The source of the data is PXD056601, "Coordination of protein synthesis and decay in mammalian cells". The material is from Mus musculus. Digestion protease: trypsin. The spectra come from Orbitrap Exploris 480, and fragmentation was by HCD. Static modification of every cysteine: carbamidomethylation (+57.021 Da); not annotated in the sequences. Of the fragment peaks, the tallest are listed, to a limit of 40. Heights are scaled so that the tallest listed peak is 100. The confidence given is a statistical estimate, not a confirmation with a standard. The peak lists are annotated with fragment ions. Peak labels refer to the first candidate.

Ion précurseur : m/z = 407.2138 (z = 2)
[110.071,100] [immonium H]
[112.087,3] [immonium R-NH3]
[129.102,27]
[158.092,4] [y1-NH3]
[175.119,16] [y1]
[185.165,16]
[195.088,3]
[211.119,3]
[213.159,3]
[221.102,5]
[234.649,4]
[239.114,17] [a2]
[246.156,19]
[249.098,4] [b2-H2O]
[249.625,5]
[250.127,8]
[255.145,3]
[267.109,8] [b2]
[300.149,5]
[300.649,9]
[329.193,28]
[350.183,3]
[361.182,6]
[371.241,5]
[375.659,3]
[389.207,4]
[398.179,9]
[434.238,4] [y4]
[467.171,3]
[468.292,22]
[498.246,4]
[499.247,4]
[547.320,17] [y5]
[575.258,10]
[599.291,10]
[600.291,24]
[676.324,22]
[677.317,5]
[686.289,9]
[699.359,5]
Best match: HELATSR
Probability: 0.85
Could also be: none
Modifications: none | Molecular formula: C33H56N12O12 | Share of listed intensity explained: 38% | Bond coverage: 3 of 6 | Source protein: Huntingtin-interacting protein 1 (Hip1, Q8VD75) | Organism: Mus musculus | Observed mass: 812.413 Da